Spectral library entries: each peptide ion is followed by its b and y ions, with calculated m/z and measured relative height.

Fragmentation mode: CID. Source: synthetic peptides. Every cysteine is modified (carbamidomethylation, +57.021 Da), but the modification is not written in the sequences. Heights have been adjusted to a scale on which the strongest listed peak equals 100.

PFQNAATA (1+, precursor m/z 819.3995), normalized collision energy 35
245.128 4 b2
262.140 4 y3
373.187 61 b3
487.230 22 b4
558.267 86 b5
575.278 11 y6
629.304 100 b6
722.347 2 y7
730.352 90 b7

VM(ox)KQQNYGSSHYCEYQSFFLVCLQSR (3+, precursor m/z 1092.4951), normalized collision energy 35
390.210 5 y3
503.294 14 y4
631.323 8 b5
638.791 5 b11^2
663.324 93 y5
720.322 8 b12^2
745.366 7 b6
762.393 64 y6
774.387 5 y12^2
800.338 5 b13^2
864.859 22 b14^2
875.477 78 y7
908.429 12 b7
918.924 2 y14^2
946.391 27 b15^2
965.451 2 b8
1000.456 7 y15^2
1010.420 86 b16^2
1022.545 98 y8
1052.483 7 b9
1053.936 22 b17^2
1068.985 24 y16^2
1112.501 14 y17^2
1127.470 34 b18^2
1139.515 8 b10
1156.017 10 y18^2
1169.614 64 y9
1184.528 46 y19^2
1201.004 42 b19^2
1256.646 75 y10
1257.546 100 b20^2
1266.060 27 y20^2
1276.574 12 b11
1307.080 78 b21^2
1323.081 29 y21^2
1384.704 34 y11
1387.096 20 b22^2
1439.637 3 b12
1443.638 24 b23^2
1451.140 3 y23^2
1507.667 19 b24^2
1515.187 29 y24^2
1547.767 19 y12
1551.183 5 b25^2
1676.810 8 y13
1728.710 3 b14
1836.841 14 y14

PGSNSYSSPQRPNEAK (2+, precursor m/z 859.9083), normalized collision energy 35
347.193 4 y3
356.156 12 b4
443.188 4 b5
470.254 1 y8^2
558.288 33 y5
581.268 4 b11^2
606.252 7 b6
638.818 4 y11^2
682.334 11 y12^2
686.816 5 b13^2
693.284 8 b7
714.389 22 y6
739.355 18 y13^2
751.337 54 b14^2
780.316 8 b8
782.871 28 y14^2
786.856 76 b15^2
811.382 46 y15^2
842.448 100 y7
939.501 75 y8
1005.427 5 b10
1026.533 45 y9
1113.565 68 y10
1161.528 63 b11
1258.581 3 b12
1276.628 22 y11
1363.660 17 y12
1372.624 7 b13
1501.667 17 b14
1572.704 4 b15

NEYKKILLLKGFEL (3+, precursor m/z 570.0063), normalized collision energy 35
244.093 7 b2
388.719 3 b6^2
407.156 7 b3
408.213 2 y3
410.252 2 y7^2
445.261 6 b7^2
465.234 3 y4
466.794 2 y8^2
501.803 6 b8^2
523.336 3 y9^2
535.251 9 b4
558.345 19 b9^2
587.384 2 y10^2
593.329 11 y5
622.392 9 b10^2
650.903 3 b11^2
651.431 7 y11^2
663.346 6 b5
706.413 36 y6
724.437 12 b12^2
732.963 59 y12^2
776.430 7 b6
788.958 100 b13^2
797.484 8 y13^2
819.497 24 y7
889.514 2 b7
932.582 7 y8
1002.598 2 b8
1045.666 1 y9
1115.682 2 b9

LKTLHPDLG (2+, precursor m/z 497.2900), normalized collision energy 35
189.123 5 y2
228.663 1 b4^2
242.186 15 b2
304.150 2 y3
326.177 11 y6^2
343.234 4 b3
376.701 1 y7^2
401.203 84 y4
403.232 19 b7^2
440.748 31 y8^2
456.318 9 b4
459.774 65 b8^2
538.262 18 y5
593.377 100 b5
651.346 12 y6
690.430 3 b6
752.394 67 y7
805.457 15 b7
880.489 3 y8

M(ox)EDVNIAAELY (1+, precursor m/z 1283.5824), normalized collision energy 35
392.112 1 b3
491.181 2 b4
566.282 1 y5
605.224 3 b5
679.366 2 y6
718.308 19 b6
789.345 13 b7
793.409 3 y7
860.382 14 b8
989.424 39 b9
1007.504 1 y9
1102.509 100 b10

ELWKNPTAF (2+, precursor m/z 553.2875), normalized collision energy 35
166.086 58 y1
237.123 58 y2
243.134 22 b2
338.171 5 y3
384.706 25 b6^2
429.213 15 b3
432.224 35 y7^2
435.224 100 y4
470.748 58 b8^2
488.766 5 y8^2
671.351 15 b5
677.362 77 y6
863.441 80 y7
869.452 30 b7
940.489 52 b8

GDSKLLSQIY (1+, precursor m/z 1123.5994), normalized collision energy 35
501.267 12 b5
510.256 1 y4
614.351 34 b6
701.383 14 b7
736.424 3 y6
829.441 29 b8
864.519 3 y7
942.525 100 b9
951.551 57 y8

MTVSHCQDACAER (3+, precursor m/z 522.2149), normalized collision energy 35
175.119 2 y1
233.095 10 b2
268.118 2 y4^2
304.162 2 y2
358.646 1 b6^2
361.150 1 y6^2
375.199 6 y3
419.196 2 b4
422.676 4 b7^2
425.180 1 y7^2
480.189 12 b8^2
505.195 10 y8^2
515.708 24 b9^2
535.229 17 y4
556.255 1 b5
573.724 7 y9^2
595.723 3 b10^2
606.266 8 y5
617.240 28 y10^2
631.242 1 b11^2
666.775 100 y11^2
695.763 2 b12^2
716.285 1 b6
717.298 85 y12^2
721.293 6 y6
844.344 3 b7
849.352 1 y7
1009.383 1 y8

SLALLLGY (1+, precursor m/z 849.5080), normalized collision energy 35
272.160 4 b3
352.187 2 y3
385.245 12 b4
465.271 10 y4
498.329 55 b5
578.355 8 y5
611.413 100 b6
649.392 7 y6
668.434 87 b7